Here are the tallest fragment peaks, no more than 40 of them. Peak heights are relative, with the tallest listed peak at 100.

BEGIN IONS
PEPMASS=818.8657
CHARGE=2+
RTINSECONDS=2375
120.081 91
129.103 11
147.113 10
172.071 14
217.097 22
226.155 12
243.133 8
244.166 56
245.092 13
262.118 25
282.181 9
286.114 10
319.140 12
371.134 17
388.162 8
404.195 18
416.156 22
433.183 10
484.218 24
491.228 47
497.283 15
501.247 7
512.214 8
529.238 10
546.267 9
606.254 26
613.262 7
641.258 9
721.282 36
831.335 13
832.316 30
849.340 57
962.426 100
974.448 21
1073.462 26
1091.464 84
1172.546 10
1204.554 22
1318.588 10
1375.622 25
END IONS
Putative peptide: FNGNLEIQDDSC(cam)PK
Estimated confidence: very strong
PTMs: carbamidomethylation on C12 | Mass error: -1.9 ppm | Bonds covered: 12 of 13 | Protein: Tetraspanin, putative (G4LWW2) | Location: 208-221 | Taxon: Schistosoma mansoni | Order taken from the database: F1-N2
Assigned peaks:
120.08 → imm(F)
129.10 → y_1-H2O
147.11 → y_1
172.07 → internal-NG
226.16 → y_2-H2O
243.13 → internal-LE
244.17 → y_2
245.09 → b_2-NH3
262.12 → b_2
286.11 → internal-NGN
319.14 → b_3
404.20 → y_3
416.16 → b_4-NH3
433.18 → b_4
491.23 → y_4
529.24 → b_5-NH3
546.27 → b_5
606.25 → y_5
721.28 → y_6
831.34 → y_7-H2O
832.32 → y_7-NH3
849.34 → y_7
962.43 → y_8
1073.46 → y_9-H2O
1091.46 → y_9
1204.55 → y_10
1318.59 → y_11
1375.62 → y_12

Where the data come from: Sample from Schistosoma mansoni. Recorded for this sample: material: esophageal fragment; time: adult, 45 days after mouse infection. The proteins underwent trypsin digestion.